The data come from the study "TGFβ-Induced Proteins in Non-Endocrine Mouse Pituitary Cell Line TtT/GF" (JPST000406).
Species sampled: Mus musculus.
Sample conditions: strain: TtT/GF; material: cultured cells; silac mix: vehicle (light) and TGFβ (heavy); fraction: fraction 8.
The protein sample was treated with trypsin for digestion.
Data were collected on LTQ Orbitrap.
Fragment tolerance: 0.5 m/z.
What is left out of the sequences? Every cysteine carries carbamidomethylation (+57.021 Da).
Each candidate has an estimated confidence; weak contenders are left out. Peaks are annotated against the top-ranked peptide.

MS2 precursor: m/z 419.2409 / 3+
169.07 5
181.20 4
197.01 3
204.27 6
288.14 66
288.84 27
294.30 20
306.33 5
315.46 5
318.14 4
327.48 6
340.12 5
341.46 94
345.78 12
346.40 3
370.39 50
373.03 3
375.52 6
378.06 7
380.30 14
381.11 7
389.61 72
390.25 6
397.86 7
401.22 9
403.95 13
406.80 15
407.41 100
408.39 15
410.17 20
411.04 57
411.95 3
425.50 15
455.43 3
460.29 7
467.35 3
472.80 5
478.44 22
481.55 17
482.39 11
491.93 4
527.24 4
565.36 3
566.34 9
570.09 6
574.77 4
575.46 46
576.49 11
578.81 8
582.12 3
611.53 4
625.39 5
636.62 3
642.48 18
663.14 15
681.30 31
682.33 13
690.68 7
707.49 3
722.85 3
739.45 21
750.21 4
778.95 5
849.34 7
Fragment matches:
- 181.20: y1 +R(+6)
- 294.30: y2 +I
- 407.41: y3 +L
- 478.44: y4 +A
- 575.46: y5 +P
- 288.14: y5++
- 345.78: y6++ +D
- 410.17: y7++ +E
- 578.81: y10++ +SHI
- 566.34: b5
- 681.30: b6 +D
- 341.46: b6++
- 389.61: b7++ +P
- 425.50: b8++ +A
- 408.39: y3 13C
- 576.49: y5 13C
- 682.33: b6 13C
First choice: VSHIEDPALIR(+6)
Est. probability: 99%
Molecular formula: C49[13C]6H92N16O17 | Calculated monoisotopic mass: 1254.7028 Da | Explained intensity: 56% | Bonds covered: 8 of 10 | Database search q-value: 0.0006 | Protein: NADH dehydrogenase [ubiquinone] 1 beta subcomplex subunit 4 (Ndufb4, Q9CQC7) | Protein positions: 57-67 | Organism: Mus musculus | Precursor neutral mass: 1254.701 Da | Residues the ladder does not order: S2-I4